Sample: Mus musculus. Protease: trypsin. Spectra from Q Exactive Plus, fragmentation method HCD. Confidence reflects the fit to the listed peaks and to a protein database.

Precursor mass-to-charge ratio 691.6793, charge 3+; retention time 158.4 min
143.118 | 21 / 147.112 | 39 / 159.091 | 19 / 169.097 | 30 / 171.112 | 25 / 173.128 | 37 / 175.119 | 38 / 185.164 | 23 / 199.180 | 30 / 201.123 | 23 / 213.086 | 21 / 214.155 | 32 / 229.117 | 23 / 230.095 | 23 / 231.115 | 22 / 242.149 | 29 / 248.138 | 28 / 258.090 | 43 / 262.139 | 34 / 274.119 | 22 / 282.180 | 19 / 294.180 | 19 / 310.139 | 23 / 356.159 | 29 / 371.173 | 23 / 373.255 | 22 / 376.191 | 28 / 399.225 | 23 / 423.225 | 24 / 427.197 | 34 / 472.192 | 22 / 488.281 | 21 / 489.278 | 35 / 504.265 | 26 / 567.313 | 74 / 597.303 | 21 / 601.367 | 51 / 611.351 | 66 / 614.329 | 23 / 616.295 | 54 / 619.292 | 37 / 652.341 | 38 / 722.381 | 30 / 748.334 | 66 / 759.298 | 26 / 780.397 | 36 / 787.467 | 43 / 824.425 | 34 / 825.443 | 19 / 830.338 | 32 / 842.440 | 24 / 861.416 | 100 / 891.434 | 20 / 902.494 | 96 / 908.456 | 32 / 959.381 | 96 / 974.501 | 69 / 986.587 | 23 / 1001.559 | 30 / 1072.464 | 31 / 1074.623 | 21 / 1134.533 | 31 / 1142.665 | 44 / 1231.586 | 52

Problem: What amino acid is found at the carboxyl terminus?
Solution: That is lysine (K).

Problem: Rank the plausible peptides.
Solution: QFPALGLDPC[+57.0215]LLEDELDK (0.99)

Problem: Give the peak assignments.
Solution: 147.112 y1, 242.149 int. ALG, 248.138 a2, 262.139 y2, 282.180 int. PAL, 356.159 b3-NH3, 371.173 int. PC[+57.0215]L, 399.225 int. LGLD, 427.197 b4-NH3, 504.265 y4, 567.313 int. PALGLD, 597.303 b6-NH3, 614.329 b6, 616.295 y10^2+, 619.292 y5, 748.334 y6, 824.425 b8-H2O, 842.440 b8, 861.416 y7, 974.501 y8, 1134.533 y9, 1231.586 y10

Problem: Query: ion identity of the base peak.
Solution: Ion y7 is the peak at m/z 861.416: the last 7 residues (LEDELDK), charge 1+.

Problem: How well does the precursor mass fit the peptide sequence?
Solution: Compared with the calculated m/z (691.6785), the error amounts to +1.2 ppm.

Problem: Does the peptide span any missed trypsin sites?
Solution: No site was missed.